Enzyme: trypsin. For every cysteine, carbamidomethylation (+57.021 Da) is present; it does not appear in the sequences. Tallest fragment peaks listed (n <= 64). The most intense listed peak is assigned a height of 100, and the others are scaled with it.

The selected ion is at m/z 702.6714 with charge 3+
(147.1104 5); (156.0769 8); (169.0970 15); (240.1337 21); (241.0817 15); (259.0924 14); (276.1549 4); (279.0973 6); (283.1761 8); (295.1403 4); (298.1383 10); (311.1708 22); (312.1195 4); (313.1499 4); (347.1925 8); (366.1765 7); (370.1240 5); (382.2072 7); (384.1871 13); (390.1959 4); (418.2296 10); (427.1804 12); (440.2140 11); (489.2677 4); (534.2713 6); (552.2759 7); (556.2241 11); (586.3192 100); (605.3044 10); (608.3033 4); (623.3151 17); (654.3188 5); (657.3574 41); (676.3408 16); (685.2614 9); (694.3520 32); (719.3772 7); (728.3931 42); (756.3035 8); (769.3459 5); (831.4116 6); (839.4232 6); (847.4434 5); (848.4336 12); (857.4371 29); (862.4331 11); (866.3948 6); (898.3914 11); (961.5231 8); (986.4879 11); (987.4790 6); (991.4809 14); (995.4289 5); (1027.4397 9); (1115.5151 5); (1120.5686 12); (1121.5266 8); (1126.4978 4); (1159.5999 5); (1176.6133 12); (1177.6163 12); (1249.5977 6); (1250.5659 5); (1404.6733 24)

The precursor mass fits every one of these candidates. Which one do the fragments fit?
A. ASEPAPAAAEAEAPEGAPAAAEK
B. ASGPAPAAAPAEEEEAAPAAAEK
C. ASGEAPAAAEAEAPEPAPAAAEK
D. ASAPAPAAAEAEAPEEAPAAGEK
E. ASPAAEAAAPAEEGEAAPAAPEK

Answer: B
The number of matched b and y ions is 7 for A, 18 for B, 8 for C, 2 for D and 2 for E.

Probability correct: 99%
Peaks accounted for:
y1: 147.1104
int(PA): 169.0970
int(APA): 240.1337
int(EE-H2O): 241.0817
int(EE): 259.0924
y2: 276.1549
b4-H2O: 295.1403
int(PAE): 298.1383
int(APAA): 311.1708
b4: 313.1499
y3: 347.1925
b5-H2O: 366.1765
b5: 384.1871
y4: 418.2296
int(PAEE): 427.1804
int(PAAAE): 440.2140
y5: 489.2677
b7-H2O: 534.2713
b7: 552.2759
int(PAEEE): 556.2241
y6: 586.3192
b8-H2O: 605.3044
b8: 623.3151
y7: 657.3574
b9-H2O: 676.3408
b9: 694.3520
y8: 728.3931
y16-NH3(2+): 769.3459
y9-H2O: 839.4232
y9: 857.4371
b11: 862.4331
y10: 986.4879
b12: 991.4809
y11: 1115.5151